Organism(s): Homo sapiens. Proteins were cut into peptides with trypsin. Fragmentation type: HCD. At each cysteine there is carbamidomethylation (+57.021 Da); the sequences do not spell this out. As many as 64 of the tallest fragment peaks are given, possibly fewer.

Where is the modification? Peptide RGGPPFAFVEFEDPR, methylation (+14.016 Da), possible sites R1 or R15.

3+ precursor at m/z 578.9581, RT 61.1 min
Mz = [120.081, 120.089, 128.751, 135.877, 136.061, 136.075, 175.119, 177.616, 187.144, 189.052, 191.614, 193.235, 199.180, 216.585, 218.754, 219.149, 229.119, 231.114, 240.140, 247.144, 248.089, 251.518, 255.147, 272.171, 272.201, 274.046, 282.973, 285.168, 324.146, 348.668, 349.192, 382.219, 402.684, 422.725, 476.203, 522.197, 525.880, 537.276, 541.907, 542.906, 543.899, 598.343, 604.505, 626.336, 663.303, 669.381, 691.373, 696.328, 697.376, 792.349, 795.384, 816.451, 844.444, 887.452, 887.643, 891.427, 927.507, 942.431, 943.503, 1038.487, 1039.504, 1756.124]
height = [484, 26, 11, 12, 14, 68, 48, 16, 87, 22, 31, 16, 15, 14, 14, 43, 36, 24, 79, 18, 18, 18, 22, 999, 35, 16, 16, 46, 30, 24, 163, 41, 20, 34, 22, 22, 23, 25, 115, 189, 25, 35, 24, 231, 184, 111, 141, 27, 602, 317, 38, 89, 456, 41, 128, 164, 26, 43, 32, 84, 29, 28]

The evidence from y_2 at 272.171, b_7 at 697.376 and b_8 at 844.444 fits R1 and not R15. The modification is on R1: R[+14.0157]GGPPFAFVEFEDPR.

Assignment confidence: almost certain
Marked peaks:
ion	m/z
y_1 +R	175.119
y_2 +P	272.171
y_5 +FED	663.303
y_6 +E	792.349
y_7 +V	891.427
y_8 +F	1038.487
b_3 +R[+14.0157]GG	285.168
b_4 +P	382.219
b_4²⁺	191.614
b_5²⁺ +P	240.140
b_6 +F	626.336
b_7 +A	697.376
b_7²⁺	349.192
b_8 +F	844.444
b_8²⁺	422.725
b_9 +V	943.503
y_2-NH3	255.147
a_6	598.343
a_7	669.381
a_8	816.451
int(FV-CO)	219.149
int(VE)	229.119
int(FV)	247.144
immonium F	120.081